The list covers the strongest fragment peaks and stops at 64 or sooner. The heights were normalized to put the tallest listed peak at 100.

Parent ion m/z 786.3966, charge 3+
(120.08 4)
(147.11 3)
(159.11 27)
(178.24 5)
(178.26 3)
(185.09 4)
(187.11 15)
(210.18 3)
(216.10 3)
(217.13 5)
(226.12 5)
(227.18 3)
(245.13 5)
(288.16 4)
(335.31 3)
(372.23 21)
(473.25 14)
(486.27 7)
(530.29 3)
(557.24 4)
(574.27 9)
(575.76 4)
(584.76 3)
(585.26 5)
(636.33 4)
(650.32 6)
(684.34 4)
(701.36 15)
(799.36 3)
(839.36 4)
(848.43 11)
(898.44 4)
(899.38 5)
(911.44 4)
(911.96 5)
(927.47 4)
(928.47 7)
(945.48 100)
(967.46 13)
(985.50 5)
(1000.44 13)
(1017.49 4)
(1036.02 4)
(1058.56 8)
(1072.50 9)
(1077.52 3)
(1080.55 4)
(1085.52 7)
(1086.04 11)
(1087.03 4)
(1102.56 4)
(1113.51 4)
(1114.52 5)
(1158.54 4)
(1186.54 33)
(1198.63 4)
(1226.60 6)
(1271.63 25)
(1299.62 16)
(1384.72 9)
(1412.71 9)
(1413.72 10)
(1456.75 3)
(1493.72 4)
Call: SVTTFNTLGENILPFSQNPQK with a sodium ion in place of a proton (+21.982 Da) (unlocalised)
How sure: probable, 90%
Alternative assignments: -
Source protein: 5C820 (pud-3, G5EEV5)
Location: 151-171
Precursor neutral mass: 2356.168 Da
Peaks accounted for:
- 945.48: y8
- 1186.54: b11
- 159.11: a2
- 1271.63: a12
- 372.23: y3
- 1299.62: b12
- 187.11: b2
- 701.36: y6
- 473.25: y8++
- 1086.04: y19++
- 848.43: y7
- 1413.72: b13 iso1
- 1384.72: a13
- 1412.71: b13
- 1072.50: b10
- 1058.56: y9
- 486.27: y4
- 650.32: b6
- 226.12: int. PQ
- 217.13: int. PF-CO
- 245.13: int. PF
- 927.47: y8-H2O
- 288.16: b3
- 1158.54: a11
- 684.34: y6-NH3
- 120.08: imm(F)
- 1077.52: y19-NH3++
- 216.10: int. NT
- 227.18: int. IL
- 147.11: y1

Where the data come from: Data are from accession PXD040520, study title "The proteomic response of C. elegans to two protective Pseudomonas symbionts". Sample source (organism): Caenorhabditis elegans. Digestion enzyme: trypsin. Fragmentation by HCD; spectra measured on Orbitrap Fusion Lumos.